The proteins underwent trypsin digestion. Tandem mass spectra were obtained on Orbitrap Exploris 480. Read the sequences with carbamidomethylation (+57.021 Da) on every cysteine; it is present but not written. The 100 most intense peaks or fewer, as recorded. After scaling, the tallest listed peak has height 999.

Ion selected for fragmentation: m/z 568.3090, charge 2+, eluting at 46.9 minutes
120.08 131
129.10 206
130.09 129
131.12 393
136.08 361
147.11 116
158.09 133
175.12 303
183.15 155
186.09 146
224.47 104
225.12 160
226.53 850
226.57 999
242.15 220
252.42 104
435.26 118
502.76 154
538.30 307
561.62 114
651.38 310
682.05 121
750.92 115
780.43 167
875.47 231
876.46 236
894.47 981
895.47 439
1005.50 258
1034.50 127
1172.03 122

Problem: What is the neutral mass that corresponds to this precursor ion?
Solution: (m/z − 1.00728) × 2 = 1134.603 Da.

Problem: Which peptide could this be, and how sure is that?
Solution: LQNELSLYR
P(correct): 99%

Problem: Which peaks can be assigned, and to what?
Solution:
136.08: Imm-Y
158.09: y1-NH3
175.12: y1
225.12: b2-NH3
242.15: b2
502.76: y8-H2O++
538.30: y4
651.38: y5
780.43: y6
876.46: y7-H2O
894.47: y7
895.47: y7 iso1
1005.50: y8-NH3

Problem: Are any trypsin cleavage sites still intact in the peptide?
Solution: None present.

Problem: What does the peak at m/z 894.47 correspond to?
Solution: The peak at m/z 894.47 comes from y7, that is, the last 7 residues (NELSLYR), charge 1+.

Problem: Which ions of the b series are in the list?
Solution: b2.

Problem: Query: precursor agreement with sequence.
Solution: Computed m/z 568.3089, giving +0.1 ppm error.